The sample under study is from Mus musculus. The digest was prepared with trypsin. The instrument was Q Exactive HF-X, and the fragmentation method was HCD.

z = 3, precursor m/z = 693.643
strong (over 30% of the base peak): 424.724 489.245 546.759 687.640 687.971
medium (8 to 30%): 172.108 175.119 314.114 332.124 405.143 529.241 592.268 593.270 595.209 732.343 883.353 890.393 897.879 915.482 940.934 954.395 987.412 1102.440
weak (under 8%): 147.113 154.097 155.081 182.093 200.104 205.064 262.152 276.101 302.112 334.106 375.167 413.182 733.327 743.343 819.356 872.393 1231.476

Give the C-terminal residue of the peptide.
The residue is arginine (R).

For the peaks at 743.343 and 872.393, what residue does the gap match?
The interval measures 129.050 and matches glutamate (E), residue mass 129.043.

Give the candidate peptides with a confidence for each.
QRNTNEEDDEVREAMSR
Assignment confidence: 99%

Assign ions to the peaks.
mz,ion
175.119,y1
262.152,y2
593.270,y5
424.724,y7^2
489.245,y8^2
546.759,y9^2
897.879,y15^2
743.343,b6
872.393,b7
987.412,b8
1102.440,b9
1231.476,b10
732.343,y6-NH3
687.640,precursor-H2O^3
687.971,precursor-NH3^3

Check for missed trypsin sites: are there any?
2, after R2 and R12.